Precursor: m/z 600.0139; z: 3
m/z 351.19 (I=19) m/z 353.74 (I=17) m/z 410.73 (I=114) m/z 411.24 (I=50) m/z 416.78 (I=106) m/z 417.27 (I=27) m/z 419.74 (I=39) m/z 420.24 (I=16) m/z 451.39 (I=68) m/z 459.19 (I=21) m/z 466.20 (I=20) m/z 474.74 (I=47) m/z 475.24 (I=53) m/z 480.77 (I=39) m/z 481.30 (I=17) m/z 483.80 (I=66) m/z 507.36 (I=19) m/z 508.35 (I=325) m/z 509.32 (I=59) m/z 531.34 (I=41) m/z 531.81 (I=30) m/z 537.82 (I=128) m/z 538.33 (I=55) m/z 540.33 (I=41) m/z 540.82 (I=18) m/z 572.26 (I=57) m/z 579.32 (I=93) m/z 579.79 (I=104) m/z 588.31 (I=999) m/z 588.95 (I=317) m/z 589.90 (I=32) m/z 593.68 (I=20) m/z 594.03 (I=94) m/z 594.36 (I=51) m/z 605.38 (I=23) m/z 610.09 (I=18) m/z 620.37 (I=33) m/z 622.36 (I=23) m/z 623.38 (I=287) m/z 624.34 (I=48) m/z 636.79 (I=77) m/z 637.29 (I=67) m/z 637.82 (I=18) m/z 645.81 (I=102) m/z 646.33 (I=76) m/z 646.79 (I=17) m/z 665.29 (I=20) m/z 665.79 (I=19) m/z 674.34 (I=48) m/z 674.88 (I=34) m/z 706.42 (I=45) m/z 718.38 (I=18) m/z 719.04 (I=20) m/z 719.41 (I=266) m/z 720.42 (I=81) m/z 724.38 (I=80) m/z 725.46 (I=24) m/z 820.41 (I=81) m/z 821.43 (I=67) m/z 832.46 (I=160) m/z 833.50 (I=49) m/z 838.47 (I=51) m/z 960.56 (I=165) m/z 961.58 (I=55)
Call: [TMTpro]-DVTVLQNTDGK[TMTpro] (prob. 0.99)
Modifications: a TMTpro tag on the N-terminus and a TMTpro tag on K11; Calculated mass: 1797.0129 Da; Mass error: +3.9 ppm; Intensity explained: 72%; Backbone bonds with an ion: 9 of 10; Residues whose order the peaks leave open: V2-T3
Fragment assignments: y5-18^2+ 410.73, b5^2+ 416.78, y5^2+ 419.74, b1 420.24, y1 451.39, b6^2+ 480.77, y6^2+ 483.80, y2 508.35, y2 isotope 509.32, b7^2+ 537.82, y7^2+ 540.33, b8-18^2+ 579.32, b8^2+ 588.31, precursor-18^3+ 594.03, y3-18 605.38, b3 620.37, y3 623.38, y3 isotope 624.34, b9^2+ 645.81, b10^2+ 674.34, y4-18 706.42, b4 719.41, b4 isotope 720.42, y4 724.38, y4 isotope 725.46, y5-18 820.41, b5 832.46, b5 isotope 833.50, y5 838.47, b6 960.56, b6 isotope 961.58

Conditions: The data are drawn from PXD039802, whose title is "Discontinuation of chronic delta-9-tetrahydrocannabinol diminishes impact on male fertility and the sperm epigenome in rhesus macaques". Sample: Macaca mulatta. The digesting enzyme was trypsin. Acquisition was done on Orbitrap Fusion. Fragment masses are of low resolution, good to about 0.5 m/z.